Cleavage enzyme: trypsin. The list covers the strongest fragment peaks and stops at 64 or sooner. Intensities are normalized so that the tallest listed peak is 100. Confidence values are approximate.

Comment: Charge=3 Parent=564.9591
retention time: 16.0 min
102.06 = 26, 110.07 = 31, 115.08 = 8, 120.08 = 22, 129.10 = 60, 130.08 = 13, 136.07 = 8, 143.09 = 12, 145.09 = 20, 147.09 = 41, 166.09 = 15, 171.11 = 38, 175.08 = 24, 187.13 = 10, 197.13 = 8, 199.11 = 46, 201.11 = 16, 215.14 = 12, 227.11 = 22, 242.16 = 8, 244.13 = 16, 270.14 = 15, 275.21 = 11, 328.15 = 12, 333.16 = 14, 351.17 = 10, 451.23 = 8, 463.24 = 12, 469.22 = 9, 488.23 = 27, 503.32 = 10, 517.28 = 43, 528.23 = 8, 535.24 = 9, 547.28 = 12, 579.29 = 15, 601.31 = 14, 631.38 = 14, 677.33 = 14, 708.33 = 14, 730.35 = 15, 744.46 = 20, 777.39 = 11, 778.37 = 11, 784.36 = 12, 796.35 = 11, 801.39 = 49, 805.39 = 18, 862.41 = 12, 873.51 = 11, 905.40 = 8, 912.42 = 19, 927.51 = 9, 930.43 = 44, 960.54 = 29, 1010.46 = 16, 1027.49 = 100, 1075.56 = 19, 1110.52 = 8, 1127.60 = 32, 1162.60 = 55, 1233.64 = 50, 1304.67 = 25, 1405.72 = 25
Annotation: [(275.21, "y2"), (503.32, "y4"), (631.38, "y5"), (744.46, "y6"), (873.51, "y7"), (960.54, "y8"), (1075.56, "y9"), (1162.60, "y10"), (1233.64, "y11"), (1304.67, "y12"), (1405.72, "y13"), (270.14, "b3-18"), (244.13, "internal-TAA"), (102.06, "imm. E")]
Peptide call: SSLTAASDSELQDIKK, secure
Elemental formula: C70H121N19O29; Explained intensity: 24%; Bond coverage: 11 of 15; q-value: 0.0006; Order not fixed by the main ion series: S1-L3, D13-I14